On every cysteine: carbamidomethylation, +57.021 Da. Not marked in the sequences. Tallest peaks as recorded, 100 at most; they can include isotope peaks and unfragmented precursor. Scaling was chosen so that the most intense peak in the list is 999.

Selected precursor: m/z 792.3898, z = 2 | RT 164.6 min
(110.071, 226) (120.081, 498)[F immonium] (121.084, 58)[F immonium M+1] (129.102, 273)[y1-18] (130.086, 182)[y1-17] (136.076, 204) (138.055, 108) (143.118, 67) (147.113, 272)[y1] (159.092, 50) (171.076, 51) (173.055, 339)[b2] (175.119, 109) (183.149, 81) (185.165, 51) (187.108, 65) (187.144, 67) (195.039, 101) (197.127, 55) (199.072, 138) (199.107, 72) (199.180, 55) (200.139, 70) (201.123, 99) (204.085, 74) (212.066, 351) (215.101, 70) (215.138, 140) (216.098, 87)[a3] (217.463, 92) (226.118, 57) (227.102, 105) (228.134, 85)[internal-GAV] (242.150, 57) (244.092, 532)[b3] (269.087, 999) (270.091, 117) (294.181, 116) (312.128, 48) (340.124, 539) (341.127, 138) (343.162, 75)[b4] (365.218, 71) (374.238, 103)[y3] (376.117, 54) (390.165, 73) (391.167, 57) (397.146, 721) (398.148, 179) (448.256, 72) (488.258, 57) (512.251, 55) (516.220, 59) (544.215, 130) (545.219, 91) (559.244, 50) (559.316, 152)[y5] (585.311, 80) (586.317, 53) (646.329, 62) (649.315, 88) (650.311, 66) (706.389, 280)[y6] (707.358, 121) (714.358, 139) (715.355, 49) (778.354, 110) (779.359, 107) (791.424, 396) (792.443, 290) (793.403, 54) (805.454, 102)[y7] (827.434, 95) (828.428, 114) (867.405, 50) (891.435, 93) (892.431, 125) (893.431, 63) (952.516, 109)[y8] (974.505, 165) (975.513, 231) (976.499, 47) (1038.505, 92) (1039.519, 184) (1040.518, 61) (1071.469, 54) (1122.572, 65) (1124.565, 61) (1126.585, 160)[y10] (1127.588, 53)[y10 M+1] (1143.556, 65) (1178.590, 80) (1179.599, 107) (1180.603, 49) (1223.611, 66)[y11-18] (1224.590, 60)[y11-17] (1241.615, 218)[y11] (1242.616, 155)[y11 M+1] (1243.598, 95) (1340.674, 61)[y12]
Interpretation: DGAVDSSFVFGQNIK - 0.99
PTMs: none
Formula: C70H106N18O24
Calculated mass: 1582.7627 Da
Precursor error: +1.5 ppm
Bonds covered: 10 of 14
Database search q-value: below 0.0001
Protein match: Ran-binding protein 3 (ranbp3b, Q6PCR4)
Protein's organism: Danio rerio
Precursor neutral mass: 1582.765 Da

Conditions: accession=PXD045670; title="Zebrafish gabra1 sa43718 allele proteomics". The specimen is from Danio rerio. Recorded for this sample: material: whole brain homogenate. The peptides result from digestion with trypsin. The mass spectrometer was Q Exactive.